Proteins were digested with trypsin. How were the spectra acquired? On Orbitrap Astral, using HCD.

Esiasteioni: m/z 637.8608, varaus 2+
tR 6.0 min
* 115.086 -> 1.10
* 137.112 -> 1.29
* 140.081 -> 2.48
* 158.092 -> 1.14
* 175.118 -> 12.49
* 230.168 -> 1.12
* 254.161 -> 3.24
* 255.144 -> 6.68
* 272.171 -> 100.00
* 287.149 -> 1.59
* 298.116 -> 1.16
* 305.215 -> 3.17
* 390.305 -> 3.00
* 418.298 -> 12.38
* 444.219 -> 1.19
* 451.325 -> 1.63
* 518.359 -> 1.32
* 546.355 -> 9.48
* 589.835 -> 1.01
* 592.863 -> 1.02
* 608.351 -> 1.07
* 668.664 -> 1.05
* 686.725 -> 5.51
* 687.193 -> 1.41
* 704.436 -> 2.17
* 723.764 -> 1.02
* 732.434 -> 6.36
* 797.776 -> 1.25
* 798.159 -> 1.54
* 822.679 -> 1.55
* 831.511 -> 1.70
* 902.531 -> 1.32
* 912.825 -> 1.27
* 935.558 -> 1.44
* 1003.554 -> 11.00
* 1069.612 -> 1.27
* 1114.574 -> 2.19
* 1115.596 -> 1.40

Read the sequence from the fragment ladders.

Converting the precursor at m/z 637.8608 (2+) to neutral mass gives 1273.707 Da.

We read the y series from the C-terminus, starting from water plus a proton (19.018):
y1 175.118: +156.100 = R
y2 272.171: +97.053 = P
y4 444.219: +172.048 = maybe D + G; order not shown
From the final y ion to the whole peptide (MH+): 830.50 = an open gap

b series, reading in from the N-terminus, initial value a proton (1.007):
b1 418.298: +417.291 = L/I with the terminal +304.21
b2 546.355: +128.057 = Q
b3 732.434: +186.079 = W
b4 831.511: +99.077 = V
b6 1003.554: +172.043 = maybe D + G; order not shown
Last b ion to MH+ minus water: 253.15 = maybe P + R; order not shown

Partial sequence: (tmtpro)-LQWV<gap 172.043>PR. Each L may be isoleucine.

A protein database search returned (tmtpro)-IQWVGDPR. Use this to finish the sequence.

The gap of 172.043 is GD, calculated 172.048.
The peptide's calculated mass is 1273.710 Da.

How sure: high
Explained peaks: y1 175.118; y2 272.171; y4 444.219; b1 418.298; b2 546.355; b3 732.434; b4 831.511; b6 1003.554; y1-NH3 158.092; y2-H2O 254.161; y2-NH3 255.144; a1 390.305; a2 518.359; a3 704.436; intact tag 305.215